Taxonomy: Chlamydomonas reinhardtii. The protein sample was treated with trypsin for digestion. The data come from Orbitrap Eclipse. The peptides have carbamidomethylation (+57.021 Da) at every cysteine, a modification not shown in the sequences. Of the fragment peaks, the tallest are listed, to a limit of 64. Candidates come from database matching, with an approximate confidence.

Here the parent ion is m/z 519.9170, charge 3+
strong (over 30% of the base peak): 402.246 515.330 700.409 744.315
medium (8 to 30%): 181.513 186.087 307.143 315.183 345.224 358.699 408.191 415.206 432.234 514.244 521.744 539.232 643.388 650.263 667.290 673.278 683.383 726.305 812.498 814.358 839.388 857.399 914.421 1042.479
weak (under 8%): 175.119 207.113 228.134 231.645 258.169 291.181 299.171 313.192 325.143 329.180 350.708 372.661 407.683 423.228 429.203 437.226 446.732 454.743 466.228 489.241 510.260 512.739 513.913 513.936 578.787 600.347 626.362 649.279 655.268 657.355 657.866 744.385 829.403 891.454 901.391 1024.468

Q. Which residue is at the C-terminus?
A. It is lysine (K).

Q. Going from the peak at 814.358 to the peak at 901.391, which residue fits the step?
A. The peaks are 87.033 apart, matching serine (S) with residue mass 87.032.

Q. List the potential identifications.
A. HKLMFSFQMTCK
Confidence: 99%

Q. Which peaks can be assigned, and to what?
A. 307.143 is y2; 408.191 is y3; 539.232 is y4; 667.290 is y5; 814.358 is y6; 407.683 is y6++; 901.391 is y7; 657.355 is b5; 329.180 is b5++; 744.385 is b6; 891.454 is b7; 510.260 is b8++; 649.279 is y5-H2O; 650.263 is y5-NH3; 325.143 is y5-H2O++; 437.226 is b7-H2O++; 513.913 is p-H2O+++; 514.244 is p-NH3+++

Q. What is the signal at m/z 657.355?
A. Ion: b5. m/z: 657.355. Corresponds to the first 5 residues (HKLMF), charge 1+.

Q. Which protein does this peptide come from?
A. Dynein-1-alpha heavy chain, flagellar inner arm I1 complex (DHC1, Q9SMH3), residues 3867 to 3878 (shared; other genes: 1).